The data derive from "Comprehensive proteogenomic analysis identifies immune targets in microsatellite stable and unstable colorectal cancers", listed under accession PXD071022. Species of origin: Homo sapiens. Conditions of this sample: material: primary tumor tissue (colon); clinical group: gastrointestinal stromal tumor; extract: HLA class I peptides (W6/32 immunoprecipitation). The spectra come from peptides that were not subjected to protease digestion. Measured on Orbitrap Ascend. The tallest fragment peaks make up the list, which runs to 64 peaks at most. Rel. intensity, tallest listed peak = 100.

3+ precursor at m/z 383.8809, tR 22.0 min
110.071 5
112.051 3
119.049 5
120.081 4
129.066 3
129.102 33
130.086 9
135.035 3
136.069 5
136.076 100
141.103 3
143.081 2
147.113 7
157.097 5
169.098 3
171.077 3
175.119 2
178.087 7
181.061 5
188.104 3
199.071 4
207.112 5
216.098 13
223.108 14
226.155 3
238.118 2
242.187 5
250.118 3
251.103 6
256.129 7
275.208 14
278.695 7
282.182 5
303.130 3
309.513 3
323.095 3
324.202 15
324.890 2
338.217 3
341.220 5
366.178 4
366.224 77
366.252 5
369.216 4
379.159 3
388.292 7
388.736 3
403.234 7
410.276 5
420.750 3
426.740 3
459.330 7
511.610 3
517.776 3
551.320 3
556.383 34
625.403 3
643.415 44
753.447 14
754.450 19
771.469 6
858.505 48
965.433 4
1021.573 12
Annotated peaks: 147.113 -> y(1) +K, 275.208 -> y(2) +K, 388.292 -> y(3) +I, 459.330 -> y(4) +A, 556.383 -> y(5) +P, 278.695 -> y(5) 2+, 643.415 -> y(6) +S, 771.469 -> y(7) +Q, 858.505 -> y(8) +S, 1021.573 -> y(9) +Y, 129.066 -> b(2) +GA, 379.159 -> b(4) +YS, 129.102 -> y(1)-H2O, 130.086 -> y(1)-NH3, 625.403 -> y(6)-H2O, 754.450 -> y(7)-NH3, 420.750 -> y(8)-H2O 2+, 141.103 -> int. PA-CO, 169.098 -> int. PA, 188.104 -> int. SQ-CO, 216.098 -> int. SQ, 223.108 -> int. YS-CO, 238.118 -> int. SPA-H2O, 242.187 -> int. IK, 251.103 -> int. YS, 256.129 -> int. SPA, 282.182 -> int. PAI, 303.130 -> int. SQS, 369.216 -> int. SPAI, 410.276 -> int. PAIK, 136.076 -> Y immonium
Potential peptides:
1. GAYSQSPAIKK - 99%
Calculated mass: 1148.6190 Da
Precursor error: +1.6 ppm
Share of listed intensity explained: 67%
Bonds covered: 9 of 10
Taxon: Homo sapiens
Order not fixed by the main ion series: G1-A2